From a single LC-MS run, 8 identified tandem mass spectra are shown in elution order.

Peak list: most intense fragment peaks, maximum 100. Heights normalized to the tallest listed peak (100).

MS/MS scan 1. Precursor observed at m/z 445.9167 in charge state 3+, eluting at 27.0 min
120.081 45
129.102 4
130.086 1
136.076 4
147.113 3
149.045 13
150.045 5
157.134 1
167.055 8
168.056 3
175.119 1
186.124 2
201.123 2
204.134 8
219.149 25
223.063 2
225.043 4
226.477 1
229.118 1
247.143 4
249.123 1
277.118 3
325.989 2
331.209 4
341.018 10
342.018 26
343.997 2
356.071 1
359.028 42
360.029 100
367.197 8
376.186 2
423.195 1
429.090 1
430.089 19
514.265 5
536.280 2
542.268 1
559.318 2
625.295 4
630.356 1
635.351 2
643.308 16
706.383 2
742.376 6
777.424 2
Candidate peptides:
1. IVHDAVAAIDGVR (very likely)
Chemical formula: C58H98N18O18; Bonds covered: 6 of 12; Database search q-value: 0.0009
Labelled peaks:
175.119 → y1+
331.209 → y3+
536.280 → b5+
559.318 → y5+
630.356 → y6+
635.351 → b6+
706.383 → b7+
777.424 → b8+
Another precursor seems to contribute: FVEFYGK [z=2] - y1+ 147.113, y2+ 204.134, b2+ 247.143, y3+ 367.197, b3+ 376.186, y4+ 514.265, y5+ 643.308, y6+ 742.376

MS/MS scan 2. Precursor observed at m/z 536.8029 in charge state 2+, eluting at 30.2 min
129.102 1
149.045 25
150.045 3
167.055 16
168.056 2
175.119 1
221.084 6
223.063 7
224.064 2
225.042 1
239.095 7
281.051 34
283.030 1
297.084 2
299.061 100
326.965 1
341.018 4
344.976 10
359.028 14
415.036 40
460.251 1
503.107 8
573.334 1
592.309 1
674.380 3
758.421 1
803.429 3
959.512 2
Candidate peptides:
1. LGVETIAVDR (very likely)
Chemical formula: C46H81N13O16; Bonds covered: 6 of 9; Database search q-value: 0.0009
Labelled peaks:
175.119 → y1+
460.251 → y4+
573.334 → y5+
674.380 → y6+
803.429 → y7+
959.512 → y9+

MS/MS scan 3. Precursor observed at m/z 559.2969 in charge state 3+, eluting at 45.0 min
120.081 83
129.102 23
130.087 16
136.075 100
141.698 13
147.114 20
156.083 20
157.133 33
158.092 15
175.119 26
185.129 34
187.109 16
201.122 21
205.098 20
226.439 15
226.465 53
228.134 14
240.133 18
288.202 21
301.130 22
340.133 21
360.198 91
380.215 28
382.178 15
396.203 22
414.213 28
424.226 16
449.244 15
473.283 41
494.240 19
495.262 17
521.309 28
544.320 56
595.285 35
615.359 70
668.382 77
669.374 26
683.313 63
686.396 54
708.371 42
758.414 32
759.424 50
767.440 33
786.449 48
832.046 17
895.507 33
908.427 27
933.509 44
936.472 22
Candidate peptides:
1. GEGQALALSYAAAIGGAR (very likely)
Chemical formula: C72H118N22O24; Bonds covered: 6 of 17; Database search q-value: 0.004
Labelled peaks:
136.075 → Y immonium
158.092 → y1-NH3+
175.119 → y1+
228.134 → internal-IGG
360.198 → y4+
473.283 → y5+
544.320 → y6+
615.359 → y7+
669.374 → y8-NH3+
686.396 → y8+

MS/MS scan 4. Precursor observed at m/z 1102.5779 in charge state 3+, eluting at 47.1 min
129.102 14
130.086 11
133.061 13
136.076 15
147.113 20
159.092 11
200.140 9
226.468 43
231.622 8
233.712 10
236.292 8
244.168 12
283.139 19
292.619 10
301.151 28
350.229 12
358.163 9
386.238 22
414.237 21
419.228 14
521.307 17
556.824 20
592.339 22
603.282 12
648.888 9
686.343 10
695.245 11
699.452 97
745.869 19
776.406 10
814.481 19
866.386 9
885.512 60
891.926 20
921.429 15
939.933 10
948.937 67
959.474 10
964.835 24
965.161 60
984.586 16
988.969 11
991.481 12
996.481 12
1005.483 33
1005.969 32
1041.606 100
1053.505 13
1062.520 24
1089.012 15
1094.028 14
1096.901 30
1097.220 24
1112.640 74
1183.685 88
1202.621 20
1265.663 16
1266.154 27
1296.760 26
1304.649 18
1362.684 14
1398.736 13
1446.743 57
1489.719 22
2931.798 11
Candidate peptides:
1. VSNLPAGHGLNAATGEYEDLLAAGVADPVKVTR (very likely)
Chemical formula: C144H233N41O48; Bonds covered: 15 of 32; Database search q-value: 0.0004
Labelled peaks:
136.076 → Y immonium
283.139 → b3-H2O+
301.151 → b3+
350.229 → y6++
358.163 → internal-EDL
386.238 → a4+
414.237 → b4+
521.307 → y10++
556.824 → y11++
592.339 → y12++
648.888 → y13++
699.452 → y6+
776.406 → b8+
814.481 → y7+
885.512 → y8+
939.933 → b19-H2O++
948.937 → b19++
984.586 → y9+
996.481 → b20-H2O++
1005.483 → b20++
1041.606 → y10+
1053.505 → b21-NH3++
1089.012 → b22-NH3++
1096.901 → prec-NH3+++
1112.640 → y11+
1183.685 → y12+
1202.621 → b13+
1265.663 → y25++
1266.154 → y25++ isotope
1296.760 → y13+
1362.684 → y27++
1446.743 → y29++
1489.719 → b16+

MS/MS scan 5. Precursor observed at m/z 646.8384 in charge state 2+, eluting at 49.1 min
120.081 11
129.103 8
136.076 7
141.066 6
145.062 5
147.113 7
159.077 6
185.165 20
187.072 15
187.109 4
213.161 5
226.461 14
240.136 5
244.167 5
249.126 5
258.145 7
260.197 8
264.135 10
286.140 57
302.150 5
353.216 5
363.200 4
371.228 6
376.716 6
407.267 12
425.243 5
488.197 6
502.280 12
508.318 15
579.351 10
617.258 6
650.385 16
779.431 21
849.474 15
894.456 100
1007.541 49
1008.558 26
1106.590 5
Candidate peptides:
1. ADVIDEAATFLK (near certain)
Chemical formula: C58H93N13O20; Bonds covered: 10 of 11; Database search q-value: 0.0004
Labelled peaks:
120.081 → F immonium
129.103 → y1-H2O+
147.113 → y1+
159.077 → a2+
185.165 → internal-VI-CO
187.072 → b2+
213.161 → internal-VI
249.126 → internal-TF
258.145 → a3+
260.197 → y2+
286.140 → b3+
407.267 → y3+
508.318 → y4+
579.351 → y5+
650.385 → y6+
779.431 → y7+
894.456 → y8+
1007.541 → y9+

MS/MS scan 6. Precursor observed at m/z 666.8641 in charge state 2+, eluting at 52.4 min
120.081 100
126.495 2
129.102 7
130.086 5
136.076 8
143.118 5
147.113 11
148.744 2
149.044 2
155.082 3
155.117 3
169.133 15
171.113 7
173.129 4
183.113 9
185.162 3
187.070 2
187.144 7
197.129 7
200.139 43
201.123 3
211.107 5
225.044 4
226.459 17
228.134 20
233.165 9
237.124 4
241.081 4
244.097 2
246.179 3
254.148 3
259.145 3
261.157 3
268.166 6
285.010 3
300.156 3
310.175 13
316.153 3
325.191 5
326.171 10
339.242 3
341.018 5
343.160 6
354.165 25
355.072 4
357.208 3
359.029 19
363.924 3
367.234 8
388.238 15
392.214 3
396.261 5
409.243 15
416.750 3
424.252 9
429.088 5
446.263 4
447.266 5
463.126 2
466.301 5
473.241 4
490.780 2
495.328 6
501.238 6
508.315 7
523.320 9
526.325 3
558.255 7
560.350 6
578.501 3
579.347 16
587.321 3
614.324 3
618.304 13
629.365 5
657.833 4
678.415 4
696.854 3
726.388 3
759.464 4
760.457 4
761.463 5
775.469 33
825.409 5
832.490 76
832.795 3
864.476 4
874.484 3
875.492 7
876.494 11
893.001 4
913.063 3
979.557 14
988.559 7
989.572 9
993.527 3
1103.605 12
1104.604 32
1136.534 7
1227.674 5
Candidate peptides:
1. [Gln->pyro-Glu]-QELFGPVAVVYK (near certain)
Chemical formula: C65H97N13O17; Bonds covered: 10 of 11; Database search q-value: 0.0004
Labelled peaks:
120.081 → F immonium
129.102 → y1-H2O+
130.086 → y1-NH3+
136.076 → Y immonium
143.118 → internal-VA-CO
147.113 → y1+
155.082 → internal-GP
169.133 → internal-PV-CO
171.113 → internal-VA
197.129 → internal-PV
233.165 → internal-LF-CO
241.081 → b2+
254.148 → internal-GPV
261.157 → internal-LF
268.166 → internal-PVA
310.175 → y2+
326.171 → a3+
354.165 → b3+
367.234 → internal-PVAV
388.238 → y7++
392.214 → y3-NH3+
409.243 → y3+
416.750 → y8++
466.301 → internal-PVAVV
473.241 → a4+
501.238 → b4+
508.315 → y4+
558.255 → b5+
579.347 → y5+
629.365 → internal-PVAVVY
678.415 → y6+
775.469 → y7+
825.409 → b8+
832.490 → y8+
979.557 → y9+

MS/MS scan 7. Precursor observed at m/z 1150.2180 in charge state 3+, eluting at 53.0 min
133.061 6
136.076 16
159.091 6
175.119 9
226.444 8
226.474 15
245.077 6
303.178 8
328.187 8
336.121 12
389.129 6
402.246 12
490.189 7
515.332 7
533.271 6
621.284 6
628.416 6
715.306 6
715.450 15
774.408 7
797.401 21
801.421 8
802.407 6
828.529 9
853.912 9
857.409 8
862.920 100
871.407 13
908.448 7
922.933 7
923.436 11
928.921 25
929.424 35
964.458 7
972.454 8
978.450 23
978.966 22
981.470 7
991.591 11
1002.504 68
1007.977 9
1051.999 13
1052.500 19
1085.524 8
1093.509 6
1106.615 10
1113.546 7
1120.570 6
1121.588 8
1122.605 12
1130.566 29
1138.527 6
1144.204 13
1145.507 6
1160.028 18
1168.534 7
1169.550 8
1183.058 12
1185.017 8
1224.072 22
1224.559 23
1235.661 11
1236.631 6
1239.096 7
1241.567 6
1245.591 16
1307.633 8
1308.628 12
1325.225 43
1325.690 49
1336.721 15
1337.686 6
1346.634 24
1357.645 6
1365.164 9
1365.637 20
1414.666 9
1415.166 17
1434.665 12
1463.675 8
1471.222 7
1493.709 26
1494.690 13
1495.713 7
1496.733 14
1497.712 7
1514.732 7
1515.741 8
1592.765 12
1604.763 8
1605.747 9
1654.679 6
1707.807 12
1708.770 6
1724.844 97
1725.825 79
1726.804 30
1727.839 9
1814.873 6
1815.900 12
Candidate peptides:
1. YGDATLVDHLAYDGLHDVFTDQPMGALTEQR (very likely)
Chemical formula: C151H226N40O51S; Bonds covered: 19 of 30; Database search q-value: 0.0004
Labelled peaks:
136.076 → Y immonium
175.119 → y1+
303.178 → y2+
328.187 → internal-LVD
336.121 → b3+
490.189 → b5-H2O+
533.271 → y4+
621.284 → b6+
774.408 → y7+
871.407 → b16++
922.933 → y16++
923.436 → y16++ isotope
928.921 → b17++
929.424 → b17++ isotope
972.454 → b9+
978.450 → b18++
1002.504 → y9+
1007.977 → y18++
1051.999 → b19++
1052.500 → b19++ isotope
1085.524 → b10+
1093.509 → b20-H2O++
1113.546 → y10-NH3+
1130.566 → y10+
1138.527 → y20-NH3++
1144.204 → prec-H2O+++
1160.028 → b21++
1224.072 → b22++
1239.096 → y22++
1245.591 → y11+
1307.633 → y23++
1346.634 → y12+
1414.666 → y25++
1415.166 → y25++ isotope
1434.665 → b13+
1471.222 → y26++
1493.709 → y13+
1592.765 → y14+
1604.763 → b15+
1605.747 → y29-H2O++
1707.807 → y15+

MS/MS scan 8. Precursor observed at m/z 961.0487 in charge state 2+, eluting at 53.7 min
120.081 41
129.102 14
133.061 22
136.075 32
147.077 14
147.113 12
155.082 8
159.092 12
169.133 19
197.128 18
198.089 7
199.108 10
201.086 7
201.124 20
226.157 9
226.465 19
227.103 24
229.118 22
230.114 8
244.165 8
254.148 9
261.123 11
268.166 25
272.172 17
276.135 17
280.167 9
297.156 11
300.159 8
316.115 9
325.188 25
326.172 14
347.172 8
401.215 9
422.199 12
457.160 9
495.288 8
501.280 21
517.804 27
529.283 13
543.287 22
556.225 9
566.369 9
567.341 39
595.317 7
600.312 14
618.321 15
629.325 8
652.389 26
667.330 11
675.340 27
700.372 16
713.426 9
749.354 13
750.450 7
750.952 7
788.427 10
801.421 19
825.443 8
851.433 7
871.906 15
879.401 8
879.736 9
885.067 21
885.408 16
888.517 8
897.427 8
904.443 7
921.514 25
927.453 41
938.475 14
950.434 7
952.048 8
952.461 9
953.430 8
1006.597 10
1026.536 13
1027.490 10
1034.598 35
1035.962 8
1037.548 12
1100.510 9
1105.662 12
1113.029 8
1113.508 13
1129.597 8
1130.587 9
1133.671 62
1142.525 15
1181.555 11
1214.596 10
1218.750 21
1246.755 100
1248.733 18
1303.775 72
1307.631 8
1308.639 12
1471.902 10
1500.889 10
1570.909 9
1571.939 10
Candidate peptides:
1. SEGIRPPAIIVIGPVAGFAG (very likely)
Chemical formula: C89H145N23O24; Bonds covered: 9 of 19; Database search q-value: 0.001
Labelled peaks:
120.081 → F immonium
147.077 → y2+
254.148 → internal-GPV
268.166 → internal-IGP
276.135 → y3-H2O+
325.188 → internal-GPVA
347.172 → internal-AGFA
422.199 → y5+
517.804 → b10++
543.287 → b5+
567.341 → b11++
618.321 → y7+
652.389 → b13++
675.340 → y8+
750.450 → b15++
750.952 → b15++ isotope
788.427 → y9+
921.514 → b9+
952.048 → prec-H2O++
1006.597 → a10+
1034.598 → b10+
1133.671 → b11+
1218.750 → a12+
1246.755 → b12+
1303.775 → b13+
1570.909 → b16+

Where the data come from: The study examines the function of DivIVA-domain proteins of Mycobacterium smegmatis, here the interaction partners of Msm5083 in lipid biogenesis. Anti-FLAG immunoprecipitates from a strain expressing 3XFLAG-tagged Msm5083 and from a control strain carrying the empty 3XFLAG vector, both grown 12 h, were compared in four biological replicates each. Conditions of this sample: organism: Mycobacterium smegmatis; material: cell lysate immunoprecipitate; treatment: anti-FLAG pull-down; time: 12 h growth. Protein cleavage by trypsin. Instrument: orbitrap; fragmentation: HCD.